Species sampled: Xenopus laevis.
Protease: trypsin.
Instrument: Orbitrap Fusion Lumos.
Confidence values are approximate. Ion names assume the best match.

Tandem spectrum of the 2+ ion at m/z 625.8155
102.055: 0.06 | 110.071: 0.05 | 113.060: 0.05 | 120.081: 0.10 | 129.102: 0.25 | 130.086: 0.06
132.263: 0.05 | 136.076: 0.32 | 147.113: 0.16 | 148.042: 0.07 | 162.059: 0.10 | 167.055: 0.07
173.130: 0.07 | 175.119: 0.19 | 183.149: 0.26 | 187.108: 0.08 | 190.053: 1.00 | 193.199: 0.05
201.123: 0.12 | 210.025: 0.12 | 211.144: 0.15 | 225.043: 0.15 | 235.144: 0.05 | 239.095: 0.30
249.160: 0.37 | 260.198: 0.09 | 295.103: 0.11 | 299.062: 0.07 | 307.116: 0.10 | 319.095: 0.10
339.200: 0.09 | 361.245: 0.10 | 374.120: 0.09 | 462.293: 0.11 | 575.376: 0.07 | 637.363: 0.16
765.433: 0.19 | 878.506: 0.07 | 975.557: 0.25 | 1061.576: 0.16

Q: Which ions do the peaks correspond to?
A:
102.055 immonium E
129.102 y1-H2O
130.086 y1-NH3
147.113 y1
162.059 a1
190.053 b1
260.198 y2
319.095 b2
361.245 y3
374.120 internal EED
462.293 y4
575.376 y5
1061.576 y9

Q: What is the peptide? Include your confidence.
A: [+42.0106]-M[+15.9949]EEDILTTLK (near certain)

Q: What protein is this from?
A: small monomeric GTPase (RAB18, Q7ZY33), residues 7 to 16 (shared; other genes: 2).

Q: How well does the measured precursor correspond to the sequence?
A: Calc. m/z 625.8129, error +4.2 ppm.